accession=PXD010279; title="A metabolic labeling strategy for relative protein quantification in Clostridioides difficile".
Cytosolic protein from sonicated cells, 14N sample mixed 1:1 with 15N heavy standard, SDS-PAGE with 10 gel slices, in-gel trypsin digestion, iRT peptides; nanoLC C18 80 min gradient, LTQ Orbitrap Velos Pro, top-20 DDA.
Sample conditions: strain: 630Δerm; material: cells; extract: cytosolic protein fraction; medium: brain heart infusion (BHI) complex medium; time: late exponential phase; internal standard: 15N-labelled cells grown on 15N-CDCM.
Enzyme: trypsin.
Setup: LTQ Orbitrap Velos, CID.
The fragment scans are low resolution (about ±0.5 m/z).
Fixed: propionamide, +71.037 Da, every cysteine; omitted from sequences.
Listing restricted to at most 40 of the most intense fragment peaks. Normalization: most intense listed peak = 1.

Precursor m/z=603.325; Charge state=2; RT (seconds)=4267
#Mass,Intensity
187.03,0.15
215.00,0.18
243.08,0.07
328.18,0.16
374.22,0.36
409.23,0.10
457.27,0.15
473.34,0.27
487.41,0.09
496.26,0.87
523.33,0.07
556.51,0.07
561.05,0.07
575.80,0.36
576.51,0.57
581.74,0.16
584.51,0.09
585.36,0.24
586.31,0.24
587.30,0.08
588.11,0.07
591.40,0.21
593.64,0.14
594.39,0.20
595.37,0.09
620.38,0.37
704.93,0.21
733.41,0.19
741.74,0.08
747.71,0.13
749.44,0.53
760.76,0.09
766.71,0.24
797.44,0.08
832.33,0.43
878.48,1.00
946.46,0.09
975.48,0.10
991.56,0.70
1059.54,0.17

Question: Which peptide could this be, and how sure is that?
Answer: DVIEEFVNIK
Estimated confidence: confident, 99%

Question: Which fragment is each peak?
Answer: {"374.22": "y3", "473.34": "y4", "620.38": "y5", "749.44": "y6", "878.48": "y7", "991.56": "y8", "496.26": "y8^2", "215.00": "b2", "328.18": "b3", "457.27": "b4", "586.31": "b5", "733.41": "b6", "832.33": "b7", "946.46": "b8", "1059.54": "b9", "243.08": "y2-NH3", "487.41": "y8-H2O^2", "187.03": "a2", "594.39": "parent-H2O^2", "587.30": "b5 13C"}

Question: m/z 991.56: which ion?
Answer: Ion y8 is the peak at m/z 991.56: the last 8 residues (IEEFVNIK), charge 1+.

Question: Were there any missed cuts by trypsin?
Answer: There are none.

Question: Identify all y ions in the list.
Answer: y3, y4, y5, y6, y7 and y8.